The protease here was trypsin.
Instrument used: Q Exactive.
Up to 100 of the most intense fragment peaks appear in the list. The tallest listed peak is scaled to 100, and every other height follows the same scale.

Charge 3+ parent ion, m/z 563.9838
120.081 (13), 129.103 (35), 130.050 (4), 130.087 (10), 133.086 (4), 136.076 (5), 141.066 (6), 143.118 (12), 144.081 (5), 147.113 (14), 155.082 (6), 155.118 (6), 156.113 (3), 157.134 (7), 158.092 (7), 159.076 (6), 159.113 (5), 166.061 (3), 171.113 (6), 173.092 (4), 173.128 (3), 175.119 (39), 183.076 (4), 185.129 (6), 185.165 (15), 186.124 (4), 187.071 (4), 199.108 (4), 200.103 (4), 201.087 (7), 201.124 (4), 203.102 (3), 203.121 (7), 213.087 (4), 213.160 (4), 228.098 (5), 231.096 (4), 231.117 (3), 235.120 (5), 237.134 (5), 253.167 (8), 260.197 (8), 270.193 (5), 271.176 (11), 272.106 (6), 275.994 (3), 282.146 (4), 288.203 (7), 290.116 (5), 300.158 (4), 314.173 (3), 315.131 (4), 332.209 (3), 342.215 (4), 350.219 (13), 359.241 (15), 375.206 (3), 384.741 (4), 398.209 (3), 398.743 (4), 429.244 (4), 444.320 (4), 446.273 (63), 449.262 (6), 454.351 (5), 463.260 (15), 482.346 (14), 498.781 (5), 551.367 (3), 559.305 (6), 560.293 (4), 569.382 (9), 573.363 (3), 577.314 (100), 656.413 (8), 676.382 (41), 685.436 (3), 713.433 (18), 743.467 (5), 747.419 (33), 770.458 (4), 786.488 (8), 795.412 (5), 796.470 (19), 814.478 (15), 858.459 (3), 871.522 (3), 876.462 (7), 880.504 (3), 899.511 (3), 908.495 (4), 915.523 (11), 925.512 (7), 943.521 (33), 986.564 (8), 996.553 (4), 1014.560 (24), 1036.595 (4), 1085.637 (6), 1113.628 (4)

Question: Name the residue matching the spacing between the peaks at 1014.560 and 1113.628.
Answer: Here the gap is 99.068, a match for valine (V) with its residue mass of 99.068.

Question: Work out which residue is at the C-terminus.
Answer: Arginine (R)

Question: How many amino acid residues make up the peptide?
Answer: Number of residues: 16.

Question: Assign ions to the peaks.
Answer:
175.12	y1
288.20	y2
359.24	y3
446.27	y4
577.31	y5
676.38	y6
747.42	y7
876.46	y8
270.19	b2
482.35	b4
569.38	b5
656.41	b6
713.43	b7
814.48	b8
943.52	b9
1014.56	b10
1113.63	b11
158.09	y1-NH3
271.18	y2-NH3
342.22	y3-NH3
429.24	y4-NH3
559.31	y5-H2O
858.46	y8-H2O
253.17	b2-NH3
551.37	b5-H2O
796.47	b8-H2O
398.74	b8-H2O++
925.51	b9-H2O
463.26	b9-H2O++
996.55	b10-H2O
498.78	b10-H2O++
454.35	a4
685.44	a7
786.49	a8
915.52	a9
986.56	a10
1085.64	a11
141.07	internal GT-H2O
143.12	internal AV-CO
157.13	internal AI-CO
159.08	internal GT
171.11	internal AV
173.09	internal EA-CO
183.08	internal EA-H2O
185.13	internal AI
185.17	internal LV-CO
201.09	internal EA
203.10	internal TE-CO
203.12	internal VM-CO
213.09	internal TE-H2O
213.16	internal LV
231.10	internal TE
231.12	internal VM
272.11	internal MSA-H2O
282.15	internal EAV-H2O
290.12	internal MSA
300.16	internal EAV

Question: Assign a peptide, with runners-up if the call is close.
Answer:
1. IRLVSSGTEAVMSAIR: secure, 99%

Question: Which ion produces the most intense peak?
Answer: The ion at m/z 577.314 is y5, corresponding to the last 5 residues (MSAIR), charge 1+.

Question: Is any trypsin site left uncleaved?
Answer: The peptide has 1, after R2.

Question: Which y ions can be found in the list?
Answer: y1, y2, y3, y4, y5, y6, y7 and y8.